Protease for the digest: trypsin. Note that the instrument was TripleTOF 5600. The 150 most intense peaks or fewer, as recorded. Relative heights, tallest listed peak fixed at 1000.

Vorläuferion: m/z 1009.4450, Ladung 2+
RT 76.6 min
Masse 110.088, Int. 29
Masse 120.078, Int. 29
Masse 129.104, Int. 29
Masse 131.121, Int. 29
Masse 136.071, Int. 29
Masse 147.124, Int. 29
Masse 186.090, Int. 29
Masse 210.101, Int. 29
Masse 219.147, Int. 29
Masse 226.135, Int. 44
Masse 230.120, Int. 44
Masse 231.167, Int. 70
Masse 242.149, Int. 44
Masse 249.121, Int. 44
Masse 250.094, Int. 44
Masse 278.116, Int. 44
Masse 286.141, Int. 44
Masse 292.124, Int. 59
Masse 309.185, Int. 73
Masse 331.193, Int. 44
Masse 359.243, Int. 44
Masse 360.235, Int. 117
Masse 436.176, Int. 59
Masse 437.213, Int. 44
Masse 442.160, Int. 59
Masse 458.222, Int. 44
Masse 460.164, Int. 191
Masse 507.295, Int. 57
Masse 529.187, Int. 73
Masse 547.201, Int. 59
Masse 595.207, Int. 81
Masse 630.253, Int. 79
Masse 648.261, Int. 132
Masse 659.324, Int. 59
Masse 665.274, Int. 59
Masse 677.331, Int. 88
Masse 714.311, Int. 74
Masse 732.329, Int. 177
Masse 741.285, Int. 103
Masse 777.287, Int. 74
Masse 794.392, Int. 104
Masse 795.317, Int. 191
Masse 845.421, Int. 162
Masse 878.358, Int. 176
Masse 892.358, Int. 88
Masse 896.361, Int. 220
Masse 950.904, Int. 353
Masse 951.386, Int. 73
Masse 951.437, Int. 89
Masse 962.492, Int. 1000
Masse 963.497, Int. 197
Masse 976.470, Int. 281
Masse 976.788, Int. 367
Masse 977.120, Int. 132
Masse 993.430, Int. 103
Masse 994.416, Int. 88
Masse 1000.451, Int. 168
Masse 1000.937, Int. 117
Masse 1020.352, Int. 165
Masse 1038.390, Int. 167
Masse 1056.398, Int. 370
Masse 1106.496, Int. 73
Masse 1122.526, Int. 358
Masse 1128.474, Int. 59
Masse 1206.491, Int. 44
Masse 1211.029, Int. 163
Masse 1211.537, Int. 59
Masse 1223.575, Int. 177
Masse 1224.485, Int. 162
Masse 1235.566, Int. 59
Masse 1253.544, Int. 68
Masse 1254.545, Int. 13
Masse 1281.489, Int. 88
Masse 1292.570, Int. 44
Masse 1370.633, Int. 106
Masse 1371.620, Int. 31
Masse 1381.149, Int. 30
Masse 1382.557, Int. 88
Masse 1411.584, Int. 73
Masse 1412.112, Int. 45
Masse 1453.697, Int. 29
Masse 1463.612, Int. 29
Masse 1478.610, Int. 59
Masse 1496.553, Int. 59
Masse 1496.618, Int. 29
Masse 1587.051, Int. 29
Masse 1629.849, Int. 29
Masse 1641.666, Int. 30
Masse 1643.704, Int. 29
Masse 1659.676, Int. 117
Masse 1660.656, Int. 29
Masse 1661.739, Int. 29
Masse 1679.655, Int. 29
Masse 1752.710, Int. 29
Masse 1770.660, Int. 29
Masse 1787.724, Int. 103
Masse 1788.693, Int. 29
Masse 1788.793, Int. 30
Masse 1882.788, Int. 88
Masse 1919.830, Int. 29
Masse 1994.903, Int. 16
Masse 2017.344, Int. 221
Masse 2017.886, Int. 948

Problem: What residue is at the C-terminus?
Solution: Valine (V).

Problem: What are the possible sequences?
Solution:
* DDQTSTFTC(+57.02)PAGTNYQIV: 0.99

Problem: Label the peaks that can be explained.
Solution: 120.08 [imm. F], 231.17 [y2], 242.15 [QI internal], 278.12 [NY internal], 442.16 [b4-H2O], 460.16 [b4], 529.19 [b5-H2O], 547.20 [b5], 794.39 [y7], 795.32 [b7], 878.36 [b8-H2O], 896.36 [b8], 962.49 [y9], 963.50 [y9 13C], 1000.45 [parent-H2O(2+)], 1000.94 [parent-NH3(2+)], 1038.39 [b9-H2O], 1056.40 [b9], 1122.53 [y10], 1206.49 [b11-H2O], 1223.58 [y11], 1224.49 [b11], 1281.49 [b12], 1370.63 [y12], 1382.56 [b13], 1453.70 [y13-H2O], 1478.61 [b14-H2O], 1496.62 [b14], 1641.67 [b15-H2O], 1659.68 [b15], 1770.66 [b16-NH3], 1787.72 [b16], 1882.79 [b17-H2O], 2017.89 [parent]